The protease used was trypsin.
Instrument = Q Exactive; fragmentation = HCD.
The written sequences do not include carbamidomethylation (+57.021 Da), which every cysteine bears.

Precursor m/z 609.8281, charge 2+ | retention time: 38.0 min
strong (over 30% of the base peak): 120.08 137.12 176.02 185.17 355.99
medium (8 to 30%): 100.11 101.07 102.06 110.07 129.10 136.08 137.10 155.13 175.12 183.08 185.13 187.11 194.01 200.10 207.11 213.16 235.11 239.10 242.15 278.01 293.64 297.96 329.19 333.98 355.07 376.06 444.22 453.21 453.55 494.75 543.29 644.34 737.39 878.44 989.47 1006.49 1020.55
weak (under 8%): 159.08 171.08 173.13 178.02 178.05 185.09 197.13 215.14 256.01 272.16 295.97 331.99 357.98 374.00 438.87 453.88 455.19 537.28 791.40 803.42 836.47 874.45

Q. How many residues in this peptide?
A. 11 residues long.

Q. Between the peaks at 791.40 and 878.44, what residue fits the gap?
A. The interval measures 87.04 and matches serine (S), residue mass 87.03.

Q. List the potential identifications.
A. VLQSFTVDSSK[Label:13C(6)15N(2)] (confident)

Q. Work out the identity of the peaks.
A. {"Q immonium": 101.07, "F immonium": 120.08, "y1-H2O": 137.12, "y1": 155.13, "a2": 185.17, "b2": 213.16, "y3": 329.19, "y4": 444.22, "y9-H2O 2+": 494.75, "y5": 543.29, "y6": 644.34, "y7": 791.40, "y8": 878.44, "y9-NH3": 989.47}

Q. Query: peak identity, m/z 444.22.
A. The signal at m/z 444.22 corresponds to y4, namely the last 4 residues (DSSK), charge 1+.